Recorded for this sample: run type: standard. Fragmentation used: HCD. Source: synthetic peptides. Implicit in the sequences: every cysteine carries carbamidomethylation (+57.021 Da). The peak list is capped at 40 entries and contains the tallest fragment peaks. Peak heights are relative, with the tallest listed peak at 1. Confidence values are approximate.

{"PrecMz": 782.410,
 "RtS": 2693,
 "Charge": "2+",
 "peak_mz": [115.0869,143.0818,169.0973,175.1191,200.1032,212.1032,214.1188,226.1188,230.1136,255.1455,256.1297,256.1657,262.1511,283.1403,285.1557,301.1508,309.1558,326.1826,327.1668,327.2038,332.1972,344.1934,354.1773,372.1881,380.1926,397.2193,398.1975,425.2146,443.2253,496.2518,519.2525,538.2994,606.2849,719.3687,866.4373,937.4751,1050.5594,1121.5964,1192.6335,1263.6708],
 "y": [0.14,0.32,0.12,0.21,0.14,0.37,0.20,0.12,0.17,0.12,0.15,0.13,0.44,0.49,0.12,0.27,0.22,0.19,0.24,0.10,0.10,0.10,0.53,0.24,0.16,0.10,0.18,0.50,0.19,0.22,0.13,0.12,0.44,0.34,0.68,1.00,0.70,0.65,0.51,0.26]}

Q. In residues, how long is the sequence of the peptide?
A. 16 residues long.

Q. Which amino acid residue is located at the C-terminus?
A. R = arginine.

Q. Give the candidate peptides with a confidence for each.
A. AAGTAAALAFLSQESR (0.99)

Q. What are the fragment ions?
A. 175.1191 y1, 262.1511 y2, 519.2525 y4, 606.2849 y5, 719.3687 y6, 866.4373 y7, 937.4751 y8, 1050.5594 y9, 1121.5964 y10, 1192.6335 y11, 1263.6708 y12, 143.0818 b2, 200.1032 b3, 301.1508 b4, 372.1881 b5, 443.2253 b6, 283.1403 b4-H2O, 354.1773 b5-H2O, 425.2146 b6-H2O, 496.2518 b7-H2O, 115.0869 a2, 344.1934 a5, 212.1032 int(AGT-H2O), 214.1188 int(AAA), 230.1136 int(AGT), 256.1657 int(AAL), 327.2038 int(AAAL), 332.1972 int(LAF)

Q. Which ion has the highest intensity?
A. The identity of the m/z 937.4751 peak is y8: the last 8 residues (AFLSQESR), charge 1+.

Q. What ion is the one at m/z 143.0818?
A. The annotation at m/z 143.0818 is b2, which stands for the first 2 residues (AA), charge 1+.

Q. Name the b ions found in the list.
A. b2, b3, b4, b5 and b6.